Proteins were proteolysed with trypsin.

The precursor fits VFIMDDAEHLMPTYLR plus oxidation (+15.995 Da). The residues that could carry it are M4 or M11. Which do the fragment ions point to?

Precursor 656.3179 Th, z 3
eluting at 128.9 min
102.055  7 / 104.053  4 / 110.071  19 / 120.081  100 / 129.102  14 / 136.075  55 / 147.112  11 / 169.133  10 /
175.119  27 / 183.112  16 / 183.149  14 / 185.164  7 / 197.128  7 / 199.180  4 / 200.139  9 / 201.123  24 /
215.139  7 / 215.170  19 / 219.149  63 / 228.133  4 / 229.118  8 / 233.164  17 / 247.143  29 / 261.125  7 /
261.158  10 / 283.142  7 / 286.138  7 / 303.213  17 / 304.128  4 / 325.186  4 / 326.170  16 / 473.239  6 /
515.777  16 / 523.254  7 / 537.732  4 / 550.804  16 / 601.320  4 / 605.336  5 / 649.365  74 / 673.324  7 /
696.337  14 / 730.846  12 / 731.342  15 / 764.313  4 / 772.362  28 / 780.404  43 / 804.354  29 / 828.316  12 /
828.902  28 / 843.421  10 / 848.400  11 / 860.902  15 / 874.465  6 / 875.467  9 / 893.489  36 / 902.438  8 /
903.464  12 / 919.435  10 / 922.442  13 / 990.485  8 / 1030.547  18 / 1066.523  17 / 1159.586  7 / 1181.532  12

The modification is assigned to M4: VFIM[Oxidation]DDAEHLMPTYLR. M4, not M11, is consistent with y6 at 780.404, y7 at 893.489 and y8 at 1030.547.

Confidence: 99%
Fragment annotation:
175.12 y1
649.37 y5
325.19 y5 2+
780.40 y6
893.49 y7
1030.55 y8
515.78 y8 2+
1159.59 y9
673.32 y11 2+
730.85 y12 2+
804.35 y13 2+
860.90 y14 2+
247.14 b2
537.73 b9 2+
772.36 y13-CH4SO 2+
828.90 y14-CH4SO 2+
219.15 a2
233.16 internal FI-CO
261.13 internal IM[Oxidation]
261.16 internal FI
102.06 imm(E)
104.05 imm(M)
110.07 imm(H)
120.08 imm(F)
136.08 imm(Y)
731.34 y12 2+ isotope